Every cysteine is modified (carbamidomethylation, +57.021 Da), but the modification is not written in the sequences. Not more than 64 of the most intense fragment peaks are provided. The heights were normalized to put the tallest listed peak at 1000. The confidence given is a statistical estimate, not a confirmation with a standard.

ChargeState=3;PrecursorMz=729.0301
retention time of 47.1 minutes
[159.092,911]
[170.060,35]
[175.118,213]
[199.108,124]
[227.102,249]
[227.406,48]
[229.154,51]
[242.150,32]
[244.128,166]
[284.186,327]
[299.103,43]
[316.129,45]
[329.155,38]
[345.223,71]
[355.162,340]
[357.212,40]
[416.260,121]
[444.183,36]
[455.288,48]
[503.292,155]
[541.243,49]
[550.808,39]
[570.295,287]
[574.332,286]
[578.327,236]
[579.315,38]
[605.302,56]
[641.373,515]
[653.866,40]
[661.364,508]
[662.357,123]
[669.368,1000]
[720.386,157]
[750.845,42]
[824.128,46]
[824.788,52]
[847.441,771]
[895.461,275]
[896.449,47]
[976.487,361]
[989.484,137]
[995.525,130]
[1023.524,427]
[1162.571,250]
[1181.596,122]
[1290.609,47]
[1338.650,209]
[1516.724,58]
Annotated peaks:
175.12  y_1 +R
345.22  y_3 +GL
416.26  y_4 +A
503.29  y_5 +S
574.33  y_6 +A
661.36  y_7 +S
847.44  y_8 +W
976.49  y_9 +E
1162.57  y_10 +W
1290.61  y_11 +Q
1516.72  y_13 +PE
329.16  b_3 +RGD
570.30  b_6 +IAG
669.37  b_7 +V
895.46  b_9 +PE
1023.52  b_10 +Q
605.30  b_11(2+) +W
1338.65  b_12 +E
641.37  a_7
995.53  a_10
199.11  int(PE-28)
227.10  int(PE)
242.15  int(IAG)
316.13  int(WE)
355.16  int(PEQ)
541.24  int(PEQW)
159.09  imm. W
Peptide candidates:
1) RGDIAGVPEQWEWSASAGLR 0.99
PTMs: none
Monoisotopic mass: 2184.0712 Da
Mass error: -1.3 ppm
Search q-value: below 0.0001
Measured neutral mass: 2184.068 Da

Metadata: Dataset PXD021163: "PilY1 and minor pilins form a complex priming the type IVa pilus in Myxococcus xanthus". The sample analysed here came from Myxococcus xanthus DK 1622. Sample details: strain: DK1622 derivative. Protease: trypsin. Acquired on Q Exactive.